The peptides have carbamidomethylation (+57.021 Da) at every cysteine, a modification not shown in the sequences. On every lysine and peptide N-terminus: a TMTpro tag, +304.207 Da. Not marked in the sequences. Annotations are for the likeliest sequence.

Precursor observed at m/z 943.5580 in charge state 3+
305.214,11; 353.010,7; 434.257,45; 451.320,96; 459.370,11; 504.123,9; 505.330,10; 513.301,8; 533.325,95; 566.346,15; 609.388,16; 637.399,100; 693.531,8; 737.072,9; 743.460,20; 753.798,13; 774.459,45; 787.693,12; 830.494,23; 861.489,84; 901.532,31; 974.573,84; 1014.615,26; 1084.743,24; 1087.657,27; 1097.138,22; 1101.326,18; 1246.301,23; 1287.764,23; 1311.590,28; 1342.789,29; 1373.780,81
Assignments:
  451.320 y1
  637.399 y2
  774.459 y3
  861.489 y4
  974.573 y5
  1087.657 y6
  1373.780 y9
  434.257 b1
  533.325 b2
  743.460 b4
  830.494 b5
  901.532 b6
  1014.615 b7
  1342.789 b10
  505.330 a2
  305.214 intact tag
Rank 1: EVPLSALTNILSAQLISHWK (almost certain, 99%)
PTMs: only the fixed ones | Molecular formula: C118[13C]14H216N28[15N]4O35 | Error: +2.3 ppm | Explained intensity: 76% | Protein: Plasminogen activator inhibitor 1 (SERPINE1, P05121) | Measured neutral mass: 2827.652 Da

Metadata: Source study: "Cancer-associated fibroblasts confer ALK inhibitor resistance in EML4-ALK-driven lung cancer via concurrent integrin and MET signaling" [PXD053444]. Derived from Homo sapiens. Conditions of this sample: run type: fraction series; extract: whole proteome (no phospho-enrichment); tmt channels: vehicle (DMSO) or ALK inhibitor (AL1), monoculture or coculture with fibroblasts, 4 replicates each; fraction: 15. Proteins were subjected to digestion with trypsin. Which instrument? Q Exactive.